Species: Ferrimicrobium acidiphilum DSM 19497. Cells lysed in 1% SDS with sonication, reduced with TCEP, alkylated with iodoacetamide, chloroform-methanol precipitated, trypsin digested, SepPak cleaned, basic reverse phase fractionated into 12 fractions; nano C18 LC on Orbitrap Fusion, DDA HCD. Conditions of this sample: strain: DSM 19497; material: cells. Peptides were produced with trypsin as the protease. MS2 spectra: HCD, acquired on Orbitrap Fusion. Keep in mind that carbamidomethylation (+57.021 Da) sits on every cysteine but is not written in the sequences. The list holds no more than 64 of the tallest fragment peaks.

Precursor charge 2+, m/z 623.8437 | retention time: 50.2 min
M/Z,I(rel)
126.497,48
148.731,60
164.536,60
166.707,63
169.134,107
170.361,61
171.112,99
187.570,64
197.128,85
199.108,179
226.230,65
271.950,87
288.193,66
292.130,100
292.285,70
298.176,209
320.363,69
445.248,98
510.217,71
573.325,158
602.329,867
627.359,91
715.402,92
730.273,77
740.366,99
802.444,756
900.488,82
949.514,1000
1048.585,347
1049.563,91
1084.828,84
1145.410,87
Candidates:
- TPVFSLPGATTR - near certain
Modifications: none
Molecular formula: C56H91N15O17
Theoretical neutral mass: 1245.6717 Da
Share of listed intensity explained: 74%
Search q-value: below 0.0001
Species: Ferrimicrobium acidiphilum
Stretches of unproven order: P7-R12
Fragment annotation: 169.134 = PV-CO internal; 171.112 = a(2); 197.128 = PV internal; 199.108 = b(2); 298.176 = b(3); 445.248 = b(4); 573.325 = y(11)^2; 602.329 = y(6); 627.359 = b(6)-H2O; 715.402 = y(7); 802.444 = y(8); 949.514 = y(9); 1048.585 = y(10)